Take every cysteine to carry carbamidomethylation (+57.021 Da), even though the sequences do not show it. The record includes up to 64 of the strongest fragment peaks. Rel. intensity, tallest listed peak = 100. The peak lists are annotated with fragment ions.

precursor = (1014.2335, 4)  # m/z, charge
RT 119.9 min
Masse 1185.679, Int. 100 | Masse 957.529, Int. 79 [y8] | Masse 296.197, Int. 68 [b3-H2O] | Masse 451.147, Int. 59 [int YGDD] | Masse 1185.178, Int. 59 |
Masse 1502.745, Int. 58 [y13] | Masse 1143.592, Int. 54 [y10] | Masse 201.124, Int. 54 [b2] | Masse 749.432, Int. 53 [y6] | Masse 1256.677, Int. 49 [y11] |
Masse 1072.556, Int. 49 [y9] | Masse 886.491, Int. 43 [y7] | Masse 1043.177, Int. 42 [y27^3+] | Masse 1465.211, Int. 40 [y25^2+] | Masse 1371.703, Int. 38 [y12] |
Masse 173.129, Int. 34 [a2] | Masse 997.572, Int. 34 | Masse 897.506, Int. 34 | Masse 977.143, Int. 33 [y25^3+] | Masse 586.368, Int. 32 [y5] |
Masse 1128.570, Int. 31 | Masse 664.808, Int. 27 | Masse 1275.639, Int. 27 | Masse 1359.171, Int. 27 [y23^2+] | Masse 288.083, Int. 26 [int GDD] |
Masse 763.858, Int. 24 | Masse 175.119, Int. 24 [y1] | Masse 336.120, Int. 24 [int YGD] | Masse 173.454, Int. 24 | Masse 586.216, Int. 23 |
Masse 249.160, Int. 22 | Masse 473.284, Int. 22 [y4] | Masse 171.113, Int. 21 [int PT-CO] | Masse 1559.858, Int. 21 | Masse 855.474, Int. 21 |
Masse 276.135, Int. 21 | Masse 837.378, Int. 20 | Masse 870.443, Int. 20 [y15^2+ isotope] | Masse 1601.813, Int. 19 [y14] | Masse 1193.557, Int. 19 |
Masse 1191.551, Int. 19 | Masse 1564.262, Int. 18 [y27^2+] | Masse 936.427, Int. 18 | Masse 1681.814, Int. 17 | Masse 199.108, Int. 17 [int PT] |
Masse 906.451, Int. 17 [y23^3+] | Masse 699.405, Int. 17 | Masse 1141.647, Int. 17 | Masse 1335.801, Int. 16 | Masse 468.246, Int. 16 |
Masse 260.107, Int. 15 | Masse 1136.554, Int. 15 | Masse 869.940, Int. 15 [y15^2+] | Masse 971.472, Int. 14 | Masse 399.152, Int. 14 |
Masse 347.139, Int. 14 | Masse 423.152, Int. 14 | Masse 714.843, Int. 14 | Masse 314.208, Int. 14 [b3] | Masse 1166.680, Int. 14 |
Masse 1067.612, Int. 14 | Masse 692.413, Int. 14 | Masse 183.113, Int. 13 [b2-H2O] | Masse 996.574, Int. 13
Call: ISIYGDDYPTPDGTCIRDYIHVMDLADAHYLALNR
Probability correct: 0.99
Other candidates: none close
Molecular formula: C179H269N47O57S2
Mass error: +0.3 ppm
Matched intensity: 58%
Bonds covered: 18 of 34
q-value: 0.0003
Protein match: UDP-glucose 4-epimerase (galE, D5RCY1)
Precursor neutral mass: 4052.905 Da
Order not fixed by the main ion series: I1-S2, Y4-Y8, P9-T10, P11-D12, G13-I20, A32-N34

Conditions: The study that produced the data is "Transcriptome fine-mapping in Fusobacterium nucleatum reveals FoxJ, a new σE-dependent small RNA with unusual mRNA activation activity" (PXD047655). In terms of species, the sample is from Fusobacterium nucleatum subsp. nucleatum ATCC 23726. Conditions of this sample: strain: ATCC 23726; material: cells; genome: NZ_CP028109.1. Proteins were digested with trypsin. Setup: Orbitrap Fusion, HCD.